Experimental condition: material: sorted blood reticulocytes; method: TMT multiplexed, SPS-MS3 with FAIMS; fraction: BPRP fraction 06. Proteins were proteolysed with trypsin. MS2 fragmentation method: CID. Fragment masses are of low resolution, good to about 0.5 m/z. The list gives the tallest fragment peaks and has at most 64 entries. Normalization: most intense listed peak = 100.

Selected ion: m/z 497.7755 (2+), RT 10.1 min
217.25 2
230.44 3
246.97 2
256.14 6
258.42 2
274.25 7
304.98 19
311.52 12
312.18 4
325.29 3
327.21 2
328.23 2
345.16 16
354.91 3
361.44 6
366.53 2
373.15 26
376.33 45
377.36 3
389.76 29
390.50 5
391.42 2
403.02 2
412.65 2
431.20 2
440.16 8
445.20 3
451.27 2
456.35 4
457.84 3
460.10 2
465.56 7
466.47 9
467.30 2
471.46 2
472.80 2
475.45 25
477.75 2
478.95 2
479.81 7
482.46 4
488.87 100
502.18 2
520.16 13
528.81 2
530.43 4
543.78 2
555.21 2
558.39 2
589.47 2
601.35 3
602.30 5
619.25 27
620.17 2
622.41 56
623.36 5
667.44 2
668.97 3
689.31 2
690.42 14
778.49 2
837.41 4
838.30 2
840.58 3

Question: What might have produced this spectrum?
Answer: DTGVM(+15.99)VK(+229.16)
Match confidence: almost certain

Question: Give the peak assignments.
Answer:
- 376.33: y1
- 475.45: y2
- 622.41: y3
- 389.76: y5^2
- 217.25: b2
- 274.25: b3
- 373.15: b4
- 520.16: b5
- 619.25: b6
- 256.14: b3-H2O
- 601.35: b6-H2O
- 345.16: a4
- 488.87: prec-H2O^2
- 377.36: y1 isotope
- 620.17: b6 isotope
- 623.36: y3 isotope